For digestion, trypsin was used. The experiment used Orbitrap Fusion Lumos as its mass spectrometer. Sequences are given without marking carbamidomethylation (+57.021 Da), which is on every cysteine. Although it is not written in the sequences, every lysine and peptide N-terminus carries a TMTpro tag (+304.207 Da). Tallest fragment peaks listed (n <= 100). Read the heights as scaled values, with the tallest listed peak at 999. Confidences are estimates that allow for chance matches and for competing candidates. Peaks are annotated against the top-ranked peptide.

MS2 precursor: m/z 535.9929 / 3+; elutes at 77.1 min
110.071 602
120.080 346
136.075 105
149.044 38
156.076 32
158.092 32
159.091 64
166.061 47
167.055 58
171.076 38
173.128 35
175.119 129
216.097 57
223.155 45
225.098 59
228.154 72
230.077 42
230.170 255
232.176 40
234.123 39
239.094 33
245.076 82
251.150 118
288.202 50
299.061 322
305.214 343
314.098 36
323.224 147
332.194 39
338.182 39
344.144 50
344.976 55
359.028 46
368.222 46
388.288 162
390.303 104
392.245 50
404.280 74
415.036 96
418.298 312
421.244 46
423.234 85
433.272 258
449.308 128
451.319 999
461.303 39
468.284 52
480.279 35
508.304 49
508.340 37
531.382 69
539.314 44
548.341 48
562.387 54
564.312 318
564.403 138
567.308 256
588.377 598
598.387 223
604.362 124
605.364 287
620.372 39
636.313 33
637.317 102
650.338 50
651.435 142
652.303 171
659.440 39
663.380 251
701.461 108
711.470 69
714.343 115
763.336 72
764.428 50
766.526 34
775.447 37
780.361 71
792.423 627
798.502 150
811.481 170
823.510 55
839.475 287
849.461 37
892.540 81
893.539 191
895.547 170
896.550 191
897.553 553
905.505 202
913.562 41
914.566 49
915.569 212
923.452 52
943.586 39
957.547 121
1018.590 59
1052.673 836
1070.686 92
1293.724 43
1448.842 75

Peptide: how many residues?
It has 8 residues.

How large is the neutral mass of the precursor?
1604.957 Da [(m/z − 1.00728) × 3].

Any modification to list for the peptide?
None.

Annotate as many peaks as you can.
* 451.319 = y1
* 588.377 = y2
* 701.461 = y3
* 943.586 = y5
* 433.272 = b1
* 564.312 = b2
* 663.380 = b3
* 792.423 = b4
* 905.505 = b5
* 1018.590 = b6
* 764.428 = a4
* 110.071 = immonium H
* 305.214 = tag ion

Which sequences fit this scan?
* QMVEILHK (0.99)

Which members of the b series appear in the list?
b1, b2, b3, b4, b5 and b6.